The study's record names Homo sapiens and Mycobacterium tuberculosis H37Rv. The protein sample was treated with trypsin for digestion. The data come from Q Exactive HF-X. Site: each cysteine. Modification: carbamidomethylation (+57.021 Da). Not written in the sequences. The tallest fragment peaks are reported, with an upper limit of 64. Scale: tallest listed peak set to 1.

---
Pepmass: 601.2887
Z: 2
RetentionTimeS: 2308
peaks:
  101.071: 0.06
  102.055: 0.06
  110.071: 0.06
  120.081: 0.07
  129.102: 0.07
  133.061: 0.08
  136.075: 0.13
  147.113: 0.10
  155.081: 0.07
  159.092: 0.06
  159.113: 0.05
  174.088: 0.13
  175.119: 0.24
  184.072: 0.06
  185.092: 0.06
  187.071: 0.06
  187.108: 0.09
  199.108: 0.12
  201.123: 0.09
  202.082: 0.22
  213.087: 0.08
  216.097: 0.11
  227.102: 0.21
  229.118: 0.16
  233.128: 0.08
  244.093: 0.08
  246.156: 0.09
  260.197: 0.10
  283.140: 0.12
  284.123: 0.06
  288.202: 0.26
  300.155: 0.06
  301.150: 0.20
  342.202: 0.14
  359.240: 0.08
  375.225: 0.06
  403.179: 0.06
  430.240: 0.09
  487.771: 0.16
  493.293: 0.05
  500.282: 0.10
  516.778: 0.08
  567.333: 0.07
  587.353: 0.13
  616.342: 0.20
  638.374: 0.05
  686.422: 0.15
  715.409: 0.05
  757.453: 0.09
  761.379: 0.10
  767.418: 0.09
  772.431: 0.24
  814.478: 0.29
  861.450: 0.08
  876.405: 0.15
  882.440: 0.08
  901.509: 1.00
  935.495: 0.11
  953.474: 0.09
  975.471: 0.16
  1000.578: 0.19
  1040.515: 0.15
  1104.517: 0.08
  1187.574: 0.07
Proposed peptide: PEVDAIEASDR - 0.90
Formula: C49H80N14O21 | Monoisotopic mass: 1200.5622 Da | Precursor error: +0.5 ppm | Share of listed intensity explained: 14% | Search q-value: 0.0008 | Protein match: Possible transmembrane cation transporter (Rv3200c, O53346) | Position in protein: 336-346 | Organism: Mycobacterium tuberculosis | Observed mass: 1200.563 Da | Residues the ladder does not order: A5-D10
Peak annotations: 102.055: Imm-E, 175.119: y1, 199.108: a2, 227.102: b2, 761.379: y7, 876.405: y8, 975.471: y9, 1104.517: y10